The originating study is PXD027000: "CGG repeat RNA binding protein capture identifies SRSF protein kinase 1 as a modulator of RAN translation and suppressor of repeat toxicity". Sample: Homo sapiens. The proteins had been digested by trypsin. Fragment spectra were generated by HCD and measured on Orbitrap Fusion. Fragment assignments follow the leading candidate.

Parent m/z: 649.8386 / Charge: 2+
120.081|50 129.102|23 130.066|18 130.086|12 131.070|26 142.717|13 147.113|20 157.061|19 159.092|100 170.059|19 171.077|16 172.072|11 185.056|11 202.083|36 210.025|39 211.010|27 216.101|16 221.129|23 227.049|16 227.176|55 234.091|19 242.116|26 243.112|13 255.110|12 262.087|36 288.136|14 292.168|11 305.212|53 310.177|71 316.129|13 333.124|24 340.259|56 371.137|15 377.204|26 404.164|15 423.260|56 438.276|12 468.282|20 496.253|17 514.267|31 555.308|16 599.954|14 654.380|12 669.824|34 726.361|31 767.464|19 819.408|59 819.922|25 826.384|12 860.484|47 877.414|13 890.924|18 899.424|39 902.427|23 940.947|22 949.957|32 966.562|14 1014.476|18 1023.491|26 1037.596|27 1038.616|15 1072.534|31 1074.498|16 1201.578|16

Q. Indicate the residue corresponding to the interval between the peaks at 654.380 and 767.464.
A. The gap comes to 113.084. The residue that fits is leucine or isoleucine (L/I), residue mass 113.084.

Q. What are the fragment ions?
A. 305.212 is y3+, 468.282 is y4+, 555.308 is y5+, 654.380 is y6+, 767.464 is y7+, 966.562 is y9+, 1037.596 is y10+, 262.087 is b2+, 333.124 is b3+, 404.164 is b4+, 726.361 is b7-H2O+, 1074.498 is b10-NH3+, 234.091 is a2+

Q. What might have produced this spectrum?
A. TC[Carbamidomethyl]AAQLVSYPGK[Label:2H(4)], 99%

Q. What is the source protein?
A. Nuclear cap-binding protein subunit 1 (NCBP1, Q09161), residues 331 to 342.

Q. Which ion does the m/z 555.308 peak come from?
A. Ion y5+ is the peak at m/z 555.308: the last 5 residues (SYPGK), charge 1+.

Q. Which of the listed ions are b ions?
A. b2, b3 and b4.

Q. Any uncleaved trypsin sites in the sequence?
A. No missed cleavages.